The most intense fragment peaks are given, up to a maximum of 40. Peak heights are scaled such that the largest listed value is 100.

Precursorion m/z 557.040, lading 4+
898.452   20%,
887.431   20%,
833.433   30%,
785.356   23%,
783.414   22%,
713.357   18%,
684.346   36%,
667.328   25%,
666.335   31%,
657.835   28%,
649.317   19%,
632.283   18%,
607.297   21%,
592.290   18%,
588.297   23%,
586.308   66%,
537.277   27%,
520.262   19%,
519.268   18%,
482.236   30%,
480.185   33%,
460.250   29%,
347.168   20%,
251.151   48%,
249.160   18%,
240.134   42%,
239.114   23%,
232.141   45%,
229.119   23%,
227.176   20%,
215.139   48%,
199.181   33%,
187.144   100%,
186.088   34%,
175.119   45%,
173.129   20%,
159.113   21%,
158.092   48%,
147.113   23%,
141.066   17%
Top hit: NAIHTFVQSGSHLSATEKANL - 0.90
Modifications: none; Formula: C96H153N29O32; Matched intensity: 28%; Cleavages seen: 6 of 20; Species: Equus caballus; Neutral mass: 2224.131 Da; Residues the ladder does not order: N1-A2, I3-T5, S9-L13, S14-L21
Marked peaks: 833.433 = y8; 657.835 = y13^2; 186.088 = b2 +NA; 537.277 = b5 +IHT; 684.346 = b6 +F; 783.414 = b7 +V; 229.119 = y2-NH3; 649.317 = y13-NH3^2; 713.357 = y14-NH3^2; 519.268 = b5-H2O; 666.335 = b6-H2O; 158.092 = a2

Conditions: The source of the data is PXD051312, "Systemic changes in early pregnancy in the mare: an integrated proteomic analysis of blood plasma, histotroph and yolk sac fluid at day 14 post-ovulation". Origin (species): Equus caballus. Proteins were subjected to digestion with trypsin. Fragmentation method: HCD.